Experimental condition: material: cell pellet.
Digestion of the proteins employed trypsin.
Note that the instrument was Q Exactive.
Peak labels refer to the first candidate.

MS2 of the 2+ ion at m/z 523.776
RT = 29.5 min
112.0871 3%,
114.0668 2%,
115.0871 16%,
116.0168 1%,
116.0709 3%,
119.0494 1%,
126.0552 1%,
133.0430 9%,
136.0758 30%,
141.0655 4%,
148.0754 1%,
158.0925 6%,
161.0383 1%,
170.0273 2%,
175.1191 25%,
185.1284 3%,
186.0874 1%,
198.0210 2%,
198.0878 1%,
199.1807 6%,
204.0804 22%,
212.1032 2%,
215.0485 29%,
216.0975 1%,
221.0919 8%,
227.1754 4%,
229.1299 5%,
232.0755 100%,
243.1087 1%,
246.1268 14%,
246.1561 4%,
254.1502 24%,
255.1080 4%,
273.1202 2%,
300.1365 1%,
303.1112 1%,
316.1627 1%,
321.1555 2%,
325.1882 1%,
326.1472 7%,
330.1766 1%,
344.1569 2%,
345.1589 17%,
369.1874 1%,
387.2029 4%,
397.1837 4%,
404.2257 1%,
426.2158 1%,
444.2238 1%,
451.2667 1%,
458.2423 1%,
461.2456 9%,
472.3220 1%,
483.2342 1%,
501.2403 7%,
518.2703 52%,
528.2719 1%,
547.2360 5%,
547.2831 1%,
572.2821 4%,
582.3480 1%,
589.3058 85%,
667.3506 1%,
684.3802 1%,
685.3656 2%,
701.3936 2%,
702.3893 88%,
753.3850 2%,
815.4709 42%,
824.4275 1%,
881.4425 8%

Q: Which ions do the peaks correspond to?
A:
y1 +R 175.1191
y2 +A 246.1561
y4 +GT 404.2257
y5 +G 461.2456
y6 +G 518.2703
y7 +A 589.3058
y8 +L 702.3893
y9 +I 815.4709
b2 +AC[Carbamidomethyl] 232.0755
b3 +I 345.1589
b4 +L 458.2423
y1-NH3 158.0925
y2-NH3 229.1299
y3-NH3 330.1766
y4-NH3 387.2029
y5-NH3 444.2238
y6-NH3 501.2403
y7-NH3 572.2821
y8-H2O 684.3802
y8-NH3 685.3656
a2 204.0804
internal LA 185.1284
internal AGG 186.0874
internal GGT-H2O 198.0878
internal IL-CO 199.1807
internal GGT 216.0975
internal IL 227.1754
internal AGGG 243.1087
internal GGGT 273.1202
immonium R-NH3 112.0871
immonium C(cam) 133.0430

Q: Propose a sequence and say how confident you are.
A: AC[Carbamidomethyl]ILAGGGTAR
Confidence in the match: near certain
Further peaks fit a co-eluting peptide: YGANSTIYR (2+), giving b2 221.0919, y3 451.2667, y6 753.3850, y7 824.4275, y8 881.4425